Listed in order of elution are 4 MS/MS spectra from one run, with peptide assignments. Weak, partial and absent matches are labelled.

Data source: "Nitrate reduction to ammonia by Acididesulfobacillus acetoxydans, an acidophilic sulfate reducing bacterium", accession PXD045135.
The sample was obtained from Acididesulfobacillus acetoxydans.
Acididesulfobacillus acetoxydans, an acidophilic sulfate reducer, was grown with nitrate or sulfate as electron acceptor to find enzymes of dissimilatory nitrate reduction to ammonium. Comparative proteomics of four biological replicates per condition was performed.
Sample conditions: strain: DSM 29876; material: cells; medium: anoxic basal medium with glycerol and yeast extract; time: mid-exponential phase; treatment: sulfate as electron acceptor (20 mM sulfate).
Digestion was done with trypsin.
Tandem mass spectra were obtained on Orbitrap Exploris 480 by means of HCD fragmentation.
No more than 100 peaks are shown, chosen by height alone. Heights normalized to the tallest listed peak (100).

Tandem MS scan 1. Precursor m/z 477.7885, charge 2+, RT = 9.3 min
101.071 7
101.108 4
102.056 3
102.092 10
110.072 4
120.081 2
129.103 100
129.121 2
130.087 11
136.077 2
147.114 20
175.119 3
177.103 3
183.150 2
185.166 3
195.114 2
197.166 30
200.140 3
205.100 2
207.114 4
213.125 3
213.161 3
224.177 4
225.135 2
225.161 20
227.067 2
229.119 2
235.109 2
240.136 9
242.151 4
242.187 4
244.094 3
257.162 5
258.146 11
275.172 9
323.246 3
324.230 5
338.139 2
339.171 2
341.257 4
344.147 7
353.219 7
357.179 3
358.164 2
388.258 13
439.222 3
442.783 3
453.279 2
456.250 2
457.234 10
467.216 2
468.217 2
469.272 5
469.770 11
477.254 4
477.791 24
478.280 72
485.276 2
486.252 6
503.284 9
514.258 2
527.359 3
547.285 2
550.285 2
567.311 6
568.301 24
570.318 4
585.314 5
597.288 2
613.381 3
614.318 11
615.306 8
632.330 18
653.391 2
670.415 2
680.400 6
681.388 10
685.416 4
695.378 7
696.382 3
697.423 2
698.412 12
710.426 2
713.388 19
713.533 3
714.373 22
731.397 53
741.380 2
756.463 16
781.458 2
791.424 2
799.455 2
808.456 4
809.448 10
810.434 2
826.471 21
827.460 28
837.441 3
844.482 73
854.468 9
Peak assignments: y1 at 147.114; y2 at 275.172; y3 at 388.258; y4 at 503.284; y5 at 614.318; y6 at 713.388; y7 at 826.471; b2 at 242.187; b3 at 341.257; b5 at 567.311; b6 at 680.400; b7 at 808.456; y1-H2O at 129.103; y1-NH3 at 130.087; y2-H2O at 257.162; y2-NH3 at 258.146; y4-H2O at 485.276; y4-NH3 at 486.252; y5-NH3 at 597.288; y6-H2O at 695.378; y7-NH3 at 809.448; b2-H2O at 224.177; b2-NH3 at 225.161; b3-H2O at 323.246; b3-NH3 at 324.230; b5-NH3 at 550.285; a1 at 101.108; precursor-NH3^2+ at 469.272; internal-DLQ at 357.179; internal-LVE(-h2o)D at 439.222; immonium Q at 101.071; y6-H2O iso1 at 696.382
Possible peptides: {"KLVE(-h2o)DLQK": 0.70, "KLVED(-h2o)LQK": 0.15}

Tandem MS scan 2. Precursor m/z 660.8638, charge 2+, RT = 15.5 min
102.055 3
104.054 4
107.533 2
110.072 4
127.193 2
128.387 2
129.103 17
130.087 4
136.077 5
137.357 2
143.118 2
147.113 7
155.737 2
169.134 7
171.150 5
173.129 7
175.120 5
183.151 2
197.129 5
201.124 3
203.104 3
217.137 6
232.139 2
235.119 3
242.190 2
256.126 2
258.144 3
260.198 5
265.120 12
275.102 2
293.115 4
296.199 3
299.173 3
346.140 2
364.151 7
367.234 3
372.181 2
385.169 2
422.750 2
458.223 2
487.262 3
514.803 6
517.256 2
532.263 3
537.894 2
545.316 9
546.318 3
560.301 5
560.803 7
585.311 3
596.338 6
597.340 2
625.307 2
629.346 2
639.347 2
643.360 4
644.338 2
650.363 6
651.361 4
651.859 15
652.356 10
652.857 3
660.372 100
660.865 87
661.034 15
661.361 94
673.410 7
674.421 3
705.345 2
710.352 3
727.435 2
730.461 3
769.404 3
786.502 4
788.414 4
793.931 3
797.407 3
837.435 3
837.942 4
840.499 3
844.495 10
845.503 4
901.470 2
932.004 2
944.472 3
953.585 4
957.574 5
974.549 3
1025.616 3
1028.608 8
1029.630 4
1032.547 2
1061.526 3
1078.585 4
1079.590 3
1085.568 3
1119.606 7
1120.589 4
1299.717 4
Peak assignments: y1 at 175.120; y2 at 232.139; y5 at 545.316; y6 at 673.410; y7 at 786.502; y9 at 1032.547; y10 at 1119.606; y10^2+ at 560.301; b2 at 201.124; b4-H2O at 385.169; a2 at 173.129; immonium M at 104.054; y5 iso1 at 546.318; y10^2+ iso1 at 560.803
Possible peptides: {"SLSDMLKGKQGR isolated at M+1": 0.99}

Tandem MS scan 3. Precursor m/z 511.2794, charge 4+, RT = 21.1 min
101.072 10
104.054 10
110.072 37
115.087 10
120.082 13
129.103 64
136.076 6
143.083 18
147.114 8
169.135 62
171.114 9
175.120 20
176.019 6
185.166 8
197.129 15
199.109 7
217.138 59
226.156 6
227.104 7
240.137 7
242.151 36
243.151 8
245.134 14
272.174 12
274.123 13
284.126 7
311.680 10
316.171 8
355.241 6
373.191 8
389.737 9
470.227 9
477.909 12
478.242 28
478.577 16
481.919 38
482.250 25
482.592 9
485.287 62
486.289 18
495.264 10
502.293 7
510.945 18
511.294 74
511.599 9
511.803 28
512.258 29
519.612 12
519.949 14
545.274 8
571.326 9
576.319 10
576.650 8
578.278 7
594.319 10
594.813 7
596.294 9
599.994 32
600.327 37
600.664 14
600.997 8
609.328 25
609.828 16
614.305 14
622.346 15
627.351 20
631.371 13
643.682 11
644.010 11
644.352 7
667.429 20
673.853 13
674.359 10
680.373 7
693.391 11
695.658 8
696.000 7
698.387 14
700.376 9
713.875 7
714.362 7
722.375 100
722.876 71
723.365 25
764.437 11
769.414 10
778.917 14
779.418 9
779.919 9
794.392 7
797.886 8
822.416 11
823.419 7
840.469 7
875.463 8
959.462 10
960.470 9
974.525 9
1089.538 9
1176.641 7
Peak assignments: y1 at 175.120; y4 at 485.287; y4^2+ at 243.151; y5 at 622.346; y5^2+ at 311.680; y8 at 875.463; y9 at 974.525; y10 at 1089.538; y10^2+ at 545.274; y11^2+ at 609.328; y12^2+ at 673.853; y13^2+ at 722.375; y13^3+ at 481.919; y14^2+ at 778.917; y14^3+ at 519.612; y16^3+ at 576.319; y17^3+ at 599.994; y18^3+ at 643.682; b2 at 245.134; b3 at 316.171; b15^3+ at 519.949; y13-NH3^2+ at 713.875; a2 at 217.138; internal-AA-CO at 115.087; internal-AA at 143.083; internal-PV-CO at 169.135; internal-AV at 171.114; internal-PV at 197.129; internal-PE-CO at 199.109; internal-PE at 227.104; internal-AAV at 242.151; internal-MAA at 274.123; internal-MAAV at 373.191; internal-PEKD at 470.227; immonium M at 104.054; immonium H at 110.072; y13^3+ iso1 at 482.250; y4 iso1 at 486.289; y16^3+ iso1 at 576.650; y17^3+ iso1 at 600.327; y17^3+ iso2 at 600.664; y17^3+ iso3 at 600.997; y11^2+ iso1 at 609.828; y12^2+ iso1 at 674.359; y13^2+ iso1 at 722.876; y14^2+ iso1 at 779.418; y14^2+ iso2 at 779.919
Possible peptides: {"IMAAVLPEKDVD(-h2o)GVHPVNR": 0.85}

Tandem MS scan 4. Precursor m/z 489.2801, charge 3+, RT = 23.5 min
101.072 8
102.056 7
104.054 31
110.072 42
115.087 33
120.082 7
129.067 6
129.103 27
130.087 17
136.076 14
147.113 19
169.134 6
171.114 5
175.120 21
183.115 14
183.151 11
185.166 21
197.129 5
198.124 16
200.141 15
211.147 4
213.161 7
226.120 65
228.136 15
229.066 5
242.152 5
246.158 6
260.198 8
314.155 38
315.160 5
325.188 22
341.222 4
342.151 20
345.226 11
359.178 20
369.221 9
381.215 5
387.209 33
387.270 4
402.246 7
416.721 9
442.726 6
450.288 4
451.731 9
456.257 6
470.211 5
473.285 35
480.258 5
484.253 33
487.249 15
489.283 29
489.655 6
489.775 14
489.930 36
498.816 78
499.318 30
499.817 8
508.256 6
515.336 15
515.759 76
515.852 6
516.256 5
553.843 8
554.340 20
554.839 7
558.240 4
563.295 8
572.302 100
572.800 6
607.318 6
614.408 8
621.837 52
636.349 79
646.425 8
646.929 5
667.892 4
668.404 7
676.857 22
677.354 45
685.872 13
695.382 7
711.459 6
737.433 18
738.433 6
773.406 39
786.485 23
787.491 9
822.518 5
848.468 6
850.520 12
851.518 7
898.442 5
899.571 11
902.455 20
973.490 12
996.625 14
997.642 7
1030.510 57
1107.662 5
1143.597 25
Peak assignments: y1 at 147.113; y2 at 260.198; y7 at 786.485; y8 at 899.571; y8^2+ at 450.288; y9 at 996.625; y9^2+ at 498.816; y10 at 1107.662; y10^2+ at 554.340; y12^2+ at 667.892; b3 at 359.178; b4 at 470.211; y1-H2O at 129.103; y1-NH3 at 130.087; y6-H2O at 711.459; b2-NH3 at 229.066; b3-NH3 at 342.151; precursor^3+ at 489.283; immonium M at 104.054; y9^2+ iso1 at 499.318; y9^2+ iso2 at 499.817; y10^2+ iso1 at 554.839; y7 iso1 at 787.491
Possible peptides: {"MNIQ(-nh3)PLGDRVVIK": 0.65, "MN(-nh3)IQPLGDRVVIK": 0.20}